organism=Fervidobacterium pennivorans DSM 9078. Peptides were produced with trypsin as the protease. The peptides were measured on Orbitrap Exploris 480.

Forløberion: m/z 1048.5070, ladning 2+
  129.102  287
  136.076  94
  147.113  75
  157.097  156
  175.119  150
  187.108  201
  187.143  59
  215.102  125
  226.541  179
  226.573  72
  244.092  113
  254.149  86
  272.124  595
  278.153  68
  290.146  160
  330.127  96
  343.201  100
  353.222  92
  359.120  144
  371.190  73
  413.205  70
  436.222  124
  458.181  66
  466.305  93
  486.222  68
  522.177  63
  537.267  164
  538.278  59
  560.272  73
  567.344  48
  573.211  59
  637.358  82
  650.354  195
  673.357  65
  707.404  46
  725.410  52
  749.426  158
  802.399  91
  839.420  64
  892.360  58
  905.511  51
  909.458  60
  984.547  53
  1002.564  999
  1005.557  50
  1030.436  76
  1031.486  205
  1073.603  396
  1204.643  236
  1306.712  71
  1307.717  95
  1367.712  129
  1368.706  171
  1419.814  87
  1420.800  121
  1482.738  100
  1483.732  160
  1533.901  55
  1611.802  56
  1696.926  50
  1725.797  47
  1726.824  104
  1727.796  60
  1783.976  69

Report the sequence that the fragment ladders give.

The uncharged mass of the precursor at m/z 1048.5070 (2+) is 2094.999 Da.

y ladder, read from the C-terminal end, beginning with water plus a proton (19.018):
y1 147.113: +128.095 = K
y2 278.153: +131.040 = M
y4 436.222: +158.069 = a gap that fits A + S, or G + T (order open)
y5 537.267: +101.045 = T
y6 650.354: +113.087 = L/I
y7 749.426: +99.072 = V
y 905.511: +156.085 = a gap that fits R, or G + V (order open)
y 1002.564: +97.053 = P
y 1073.603: +71.039 = A
y 1204.643: +131.040 = M
y 1367.712: +163.069 = Y
y 1482.738: +115.026 = D
Last y -> MH+ (whole peptide): 613.27 = a gap, not read here

Beginning at a proton (1.007), read the b ions from the N-terminus:
b 157.097: +156.090 = a gap that fits R, or G + V (order open)
b 272.124: +115.027 = D
b 371.190: +99.066 = V
b 486.222: +115.032 = D
b 892.360: +406.138 = a gap, not read here

Between the cleavages of b 486.222 and y 1482.738, by the precursor mass: 128.05 = Q

These singly charged ions give only part of the sequence: [gap 156.090]DVDQDYMAP[gap 156.085]VLT[gap 158.069]MK. Read L as L or I.

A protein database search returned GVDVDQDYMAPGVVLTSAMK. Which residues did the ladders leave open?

156.090 Da is GV, whose residues add up to 156.090.
156.085 Da is GV, whose residues add up to 156.090.
158.069 Da is SA, whose residues add up to 158.069.
Peptide mass: 2094.997 Da (calculated).

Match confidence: very high
Fragment assignments:
129.102,a2
136.076,immonium Y
147.113,y1
157.097,b2
187.108,int VD-CO
215.102,int VD
244.092,int DQ
254.149,int PGV
272.124,b3
278.153,y2
330.127,int DVD
359.120,int DQD
371.190,b4
436.222,y4
466.305,int PGVVL
486.222,b5
537.267,y5
650.354,y6
749.426,y7
892.360,b8
905.511,y9
984.547,y10-H2O
1002.564,y10
1073.603,y11
1204.643,y12
1367.712,y13
1368.706,y13+i
1482.738,y14
1483.732,y14+i
1725.797,y16